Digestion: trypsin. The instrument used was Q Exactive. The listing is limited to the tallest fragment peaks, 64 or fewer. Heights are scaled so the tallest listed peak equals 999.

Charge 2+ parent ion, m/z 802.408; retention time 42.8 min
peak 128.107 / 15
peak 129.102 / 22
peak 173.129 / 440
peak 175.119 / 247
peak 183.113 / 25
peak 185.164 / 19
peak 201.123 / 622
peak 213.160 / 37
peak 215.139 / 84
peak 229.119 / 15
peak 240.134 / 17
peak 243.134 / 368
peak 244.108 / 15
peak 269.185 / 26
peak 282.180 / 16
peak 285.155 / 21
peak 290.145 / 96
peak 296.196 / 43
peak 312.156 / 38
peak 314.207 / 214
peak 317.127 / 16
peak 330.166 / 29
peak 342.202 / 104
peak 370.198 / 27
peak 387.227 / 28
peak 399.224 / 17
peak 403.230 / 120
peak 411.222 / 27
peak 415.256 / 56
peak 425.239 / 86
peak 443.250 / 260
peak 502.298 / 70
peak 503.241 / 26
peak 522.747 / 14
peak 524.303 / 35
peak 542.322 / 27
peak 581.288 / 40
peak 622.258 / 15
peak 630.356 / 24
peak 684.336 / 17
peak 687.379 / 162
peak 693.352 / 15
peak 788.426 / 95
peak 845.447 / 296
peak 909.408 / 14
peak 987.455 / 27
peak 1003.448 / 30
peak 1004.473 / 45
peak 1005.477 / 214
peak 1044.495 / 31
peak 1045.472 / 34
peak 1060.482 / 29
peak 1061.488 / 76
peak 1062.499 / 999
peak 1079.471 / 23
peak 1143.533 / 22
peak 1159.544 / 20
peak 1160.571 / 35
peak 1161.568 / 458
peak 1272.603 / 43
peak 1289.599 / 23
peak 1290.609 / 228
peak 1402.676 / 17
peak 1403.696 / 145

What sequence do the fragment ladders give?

Precursor record: m/z 802.408 | charge 2+ | neutral mass 1602.801 Da.

From the C-terminus, the y series, with water plus one proton (19.018) as its origin:
y1 175.119: +156.101 = R
y2 290.145: +115.026 = D
y3 403.230: +113.085 = L/I
y4 502.298: +99.068 = V
y5 630.356: +128.058 = Q
y6 687.379: +57.023 = G
y7 788.426: +101.047 = T
y8 845.447: +57.021 = G
y9 1005.477: +160.030 = C(+57.02)
y10 1062.499: +57.022 = G
y11 1161.568: +99.069 = V
y12 1290.609: +129.041 = E
y13 1403.696: +113.087 = L/I
Difference between MH+ and the last y ion: 200.11 = a gap that fits L/I + S, or T + V (order open)

Reading the b ions from the N-terminus, with a proton (1.007) as the start:
b2 201.123: +200.116 = a gap that fits L/I + S, or T + V (order open)
b3 314.207: +113.084 = L/I
b4 443.250: +129.043 = E
b5 542.322: +99.072 = V

Putting the steps together: <200.116>LEVGC(cam)GTGQVLDR. This is not a full sequence. Each L may be isoleucine.

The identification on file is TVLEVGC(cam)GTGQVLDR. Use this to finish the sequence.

TV weighs 200.116, for the gap of 200.116.
The whole peptide comes to 1602.804 Da, against 1602.801 measured.

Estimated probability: 99%
Ion assignments: y(10) = 1062.499 | b(2) = 201.123 | y(11) = 1161.568 | a(2) = 173.129 | int. LE = 243.134 | y(8) = 845.447 | b(4) = 443.250 | y(1) = 175.119 | y(12) = 1290.609 | b(3) = 314.207 | y(9) = 1005.477 | y(6) = 687.379 | y(13) = 1403.696 | y(3) = 403.230 | int. VLE = 342.202 | y(2) = 290.145 | y(7) = 788.426 | b(4)-H2O = 425.239 | int. LE-CO = 215.139 | y(4) = 502.298 | a(4) = 415.256 | y(12)-H2O = 1272.603 | b(3)-H2O = 296.196 | y(11) 2+ = 581.288 | int. VL = 213.160 | b(5)-H2O = 524.303 | y(10)-NH3 = 1045.472 | y(10)-H2O = 1044.495 | b(5) = 542.322 | y(9) 2+ = 503.241 | b(2)-H2O = 183.113 | y(5) = 630.356 | int. GQV = 285.155 | int. VL-CO = 185.164 | int. LEVG = 399.224 | int. VGC(cam) = 317.127 | int. EV = 229.119 | y(13)-H2O 2+ = 693.352 | y(10)-H2O 2+ = 522.747